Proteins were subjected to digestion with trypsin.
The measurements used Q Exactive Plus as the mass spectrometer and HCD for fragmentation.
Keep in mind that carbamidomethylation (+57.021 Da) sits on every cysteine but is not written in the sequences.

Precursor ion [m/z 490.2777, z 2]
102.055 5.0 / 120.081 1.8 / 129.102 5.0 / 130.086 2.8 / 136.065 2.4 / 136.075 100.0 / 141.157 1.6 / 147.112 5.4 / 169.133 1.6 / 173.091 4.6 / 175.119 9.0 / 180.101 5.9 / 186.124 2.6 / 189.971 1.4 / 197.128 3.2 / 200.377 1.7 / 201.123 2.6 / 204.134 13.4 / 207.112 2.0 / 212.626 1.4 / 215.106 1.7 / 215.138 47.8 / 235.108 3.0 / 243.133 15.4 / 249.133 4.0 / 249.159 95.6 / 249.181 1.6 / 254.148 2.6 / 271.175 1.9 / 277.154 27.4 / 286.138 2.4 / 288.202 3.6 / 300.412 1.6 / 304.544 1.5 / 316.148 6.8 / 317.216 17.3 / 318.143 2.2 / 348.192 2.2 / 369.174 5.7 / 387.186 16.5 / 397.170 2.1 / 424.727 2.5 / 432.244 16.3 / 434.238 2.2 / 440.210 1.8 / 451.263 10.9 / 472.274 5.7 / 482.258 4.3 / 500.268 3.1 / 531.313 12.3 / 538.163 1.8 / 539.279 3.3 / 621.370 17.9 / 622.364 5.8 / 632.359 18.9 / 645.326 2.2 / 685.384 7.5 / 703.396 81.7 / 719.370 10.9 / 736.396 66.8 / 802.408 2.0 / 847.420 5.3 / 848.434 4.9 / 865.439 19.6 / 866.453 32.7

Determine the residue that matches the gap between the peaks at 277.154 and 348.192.
gap=71.038; residue=alanine (A); residue mass=71.037

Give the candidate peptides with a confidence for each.
LYATVDLGK
Probability correct: 99%

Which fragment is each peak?
147.112 y1 | 204.134 y2 | 317.216 y3 | 432.244 y4 | 531.313 y5 | 632.359 y6 | 703.396 y7 | 866.453 y8 | 277.154 b2 | 348.192 b3 | 129.102 y1-H2O | 130.086 y1-NH3 | 186.124 y2-H2O | 685.384 y7-H2O | 424.727 y8-H2O^2+ | 645.326 b6-H2O | 249.159 a2 | 173.091 AT internal | 201.123 TV internal | 207.112 YA-CO internal | 235.108 YA internal | 286.138 DLG internal | 316.148 TVD internal | 387.186 ATVD internal | 136.075 imm. Y

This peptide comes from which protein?
Phospholipase D (AXG93_1080s1050, A0A176W3U9), residues 54 to 62 (other genes whose proteins hold it: 3).